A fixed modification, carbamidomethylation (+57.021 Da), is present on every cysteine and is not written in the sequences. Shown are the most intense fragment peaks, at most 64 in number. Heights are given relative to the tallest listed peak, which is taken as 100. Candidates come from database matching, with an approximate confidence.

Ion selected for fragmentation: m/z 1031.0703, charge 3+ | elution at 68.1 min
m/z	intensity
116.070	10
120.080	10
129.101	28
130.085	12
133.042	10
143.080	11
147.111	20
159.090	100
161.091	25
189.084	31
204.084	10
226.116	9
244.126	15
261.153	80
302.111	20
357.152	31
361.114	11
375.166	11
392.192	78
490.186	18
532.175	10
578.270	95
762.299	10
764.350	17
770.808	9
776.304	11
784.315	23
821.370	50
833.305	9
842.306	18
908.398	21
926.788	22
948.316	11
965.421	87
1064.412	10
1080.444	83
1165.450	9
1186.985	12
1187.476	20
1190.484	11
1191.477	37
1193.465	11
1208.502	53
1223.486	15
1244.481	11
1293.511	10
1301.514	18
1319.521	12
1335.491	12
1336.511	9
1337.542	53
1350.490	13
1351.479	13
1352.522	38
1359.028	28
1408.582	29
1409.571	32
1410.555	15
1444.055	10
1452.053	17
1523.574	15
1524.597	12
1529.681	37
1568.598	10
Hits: {"STWDNDNDKFEGNCAEQDGSGWWMNK": "99%"}
Molecular formula: C130H179N37O48S2 | Precursor mass error: -8.2 ppm | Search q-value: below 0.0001 | Organism: Homo sapiens | Measured neutral mass: 3090.189 Da | Order not fixed by the main ion series: S1-T2, K9-F10, G12-N13
Peak assignments: 159.090 (immonium W), 578.270 (y4), 965.421 (y8), 1080.444 (y9), 261.153 (y2), 392.192 (y3), 1208.502 (y10), 1337.542 (y11), 821.370 (y6), 1352.522 (b11), 1191.477 (y10-NH3), 357.152 (b3-H2O), 189.084 (b2), 1408.582 (y12), 1359.028 (y23(2+)), 129.101 (y1-H2O), 161.091 (a2), 908.398 (y7), 302.111 (int. WD), 147.111 (y1), 490.186 (b4), 842.306 (b14(2+)), 1301.514 (y22(2+)), 1452.053 (y24(2+)), 764.350 (y5), 1223.486 (b10), 1523.574 (b13), 244.126 (y2-NH3), 1350.490 (b23(2+)), 1319.521 (y11-H2O), 1335.491 (b11-NH3), 130.085 (y1-NH3), 1186.985 (y20(2+)), 948.316 (b8), 375.166 (b3), 776.304 (y13-NH3(2+)), 1190.484 (y10-H2O), 361.114 (int. CAE), 1244.481 (y21(2+)), 762.299 (b13(2+)), 120.080 (immonium F), 1568.598 (y13), 133.042 (immonium C(cam)), 833.305 (b7)

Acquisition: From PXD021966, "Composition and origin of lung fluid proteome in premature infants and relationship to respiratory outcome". organism=Homo sapiens. Experimental condition: material: tracheal aspirate; clinical group: intubated premature infant with lung injury. The protease used was trypsin. Data were collected with HCD fragmentation on Q Exactive.